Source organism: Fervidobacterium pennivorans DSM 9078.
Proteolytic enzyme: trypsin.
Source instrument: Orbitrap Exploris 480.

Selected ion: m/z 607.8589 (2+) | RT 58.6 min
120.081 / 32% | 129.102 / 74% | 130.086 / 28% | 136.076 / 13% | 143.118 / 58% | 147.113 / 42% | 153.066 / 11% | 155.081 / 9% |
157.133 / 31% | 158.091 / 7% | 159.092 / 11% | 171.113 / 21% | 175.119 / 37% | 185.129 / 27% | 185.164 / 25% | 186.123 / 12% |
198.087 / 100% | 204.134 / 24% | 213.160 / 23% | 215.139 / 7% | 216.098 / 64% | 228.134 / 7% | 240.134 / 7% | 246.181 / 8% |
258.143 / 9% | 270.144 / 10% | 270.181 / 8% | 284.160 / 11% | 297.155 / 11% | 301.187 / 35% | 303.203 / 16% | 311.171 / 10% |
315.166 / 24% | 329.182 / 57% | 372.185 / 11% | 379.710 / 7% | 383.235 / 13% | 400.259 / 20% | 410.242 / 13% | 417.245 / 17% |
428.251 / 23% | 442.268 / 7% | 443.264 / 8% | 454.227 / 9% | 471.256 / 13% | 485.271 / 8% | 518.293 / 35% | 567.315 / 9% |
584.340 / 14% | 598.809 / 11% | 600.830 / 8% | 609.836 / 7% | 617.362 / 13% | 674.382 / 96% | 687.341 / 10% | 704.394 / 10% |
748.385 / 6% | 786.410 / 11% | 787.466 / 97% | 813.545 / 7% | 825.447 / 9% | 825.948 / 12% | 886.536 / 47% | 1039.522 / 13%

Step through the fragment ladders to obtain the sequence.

The uncharged mass of the precursor at m/z 607.8589 (2+) is 1213.703 Da.

Beginning at water plus a proton (19.018), read the y ions from the C-terminus:
y1 147.113: +128.095 = K
y2 204.134: +57.021 = G
y3 303.203: +99.069 = V
y4 417.245: +114.042 = N
y5 518.293: +101.048 = T
y6 617.362: +99.069 = V
y7 674.382: +57.020 = G
y8 787.466: +113.084 = L/I
y9 886.536: +99.070 = V
Step from the last y ion to MH+: 328.17 = a stretch that the mass alone does not identify

Beginning at a proton (1.007), read the b ions from the N-terminus:
b? 216.098: +215.091 = a gap that may be N + T, or Q + S (this step gives no order)
b? 329.182: +113.084 = L/I
b? 428.251: +99.069 = V

Combined: <215.091>LVLGVTNVGK. These steps give only the mass of each gap. Each L may be isoleucine.

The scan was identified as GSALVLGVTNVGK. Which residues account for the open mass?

- GSA: calculated 215.091, observed 215.091
The peptide's calculated mass is 1213.703 Da.

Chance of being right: 99%
What each peak is: 129.102: y_1-H2O | 130.086: y_1-NH3 | 143.118: internal-LG-CO | 147.113: y_1 | 157.133: internal-AL-CO | 171.113: internal-LG | 185.129: internal-AL | 185.164: internal-LV-CO | 186.123: y_2-H2O | 198.087: b_3-H2O | 204.134: y_2 | 213.160: internal-LV | 216.098: b_3 | 240.134: internal-GVT-H2O | 258.143: internal-GVT | 270.181: internal-VLG | 297.155: internal-VTN-H2O | 301.187: a_4 | 303.203: y_3 | 311.171: b_4-H2O | 315.166: internal-VTN | 329.182: b_4 | 372.185: internal-GVTN | 410.242: b_5-H2O | 417.245: y_4 | 428.251: b_5 | 518.293: y_5 | 617.362: y_6 | 674.382: y_7 | 787.466: y_8 | 886.536: y_9